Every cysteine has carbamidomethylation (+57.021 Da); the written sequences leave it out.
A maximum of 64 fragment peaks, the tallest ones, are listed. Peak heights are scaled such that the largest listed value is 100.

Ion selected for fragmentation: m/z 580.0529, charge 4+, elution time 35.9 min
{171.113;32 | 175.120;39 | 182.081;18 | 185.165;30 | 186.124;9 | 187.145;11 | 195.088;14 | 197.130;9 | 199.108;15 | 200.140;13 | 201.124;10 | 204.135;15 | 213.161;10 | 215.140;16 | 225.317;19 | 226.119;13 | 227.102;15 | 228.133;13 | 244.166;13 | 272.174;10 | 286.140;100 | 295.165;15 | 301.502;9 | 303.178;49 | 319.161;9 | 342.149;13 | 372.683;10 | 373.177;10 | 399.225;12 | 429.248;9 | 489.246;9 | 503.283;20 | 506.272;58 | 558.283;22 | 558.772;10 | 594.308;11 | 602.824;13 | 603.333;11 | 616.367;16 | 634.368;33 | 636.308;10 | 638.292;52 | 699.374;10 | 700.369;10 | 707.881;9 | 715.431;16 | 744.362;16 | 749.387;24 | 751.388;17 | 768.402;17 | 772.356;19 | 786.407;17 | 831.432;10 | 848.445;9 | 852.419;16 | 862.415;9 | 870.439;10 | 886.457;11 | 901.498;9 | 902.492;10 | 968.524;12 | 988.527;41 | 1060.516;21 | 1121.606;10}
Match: (pyro)-QMVVHGHIEVNGGKVDKPSFR (90%)
Elemental formula: C102H161N31O29S; Mass error: +1.2 ppm; Share of listed intensity explained: 26%; Cleavages seen: 7 of 20; Taxon: Streptomyces peucetius
Matched peaks: 175.120 -> y1, 506.272 -> y4, 634.368 -> y5, 749.387 -> y6, 602.824 -> y11 2+, 988.527 -> y18 2+, 342.149 -> b3, 772.356 -> b7, 489.246 -> y4-NH3, 831.432 -> y7-NH3, 594.308 -> y11-NH3 2+, 707.881 -> y13-H2O 2+, 744.362 -> a7
Probably co-isolated: VASGEVLALDGK, charge 2, m/z 579.82; its peaks: 171.113 -> b2, 204.135 -> y2, 319.161 -> y3, 503.283 -> y5, 616.367 -> y6, 715.431 -> y7, 901.498 -> y9

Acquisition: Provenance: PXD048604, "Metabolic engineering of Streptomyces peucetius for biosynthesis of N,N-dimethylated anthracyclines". In terms of species, the sample is from Streptomyces peucetius subsp. caesius. Digest: trypsin. Acquisition details: instrument Q Exactive HF, fragmentation HCD.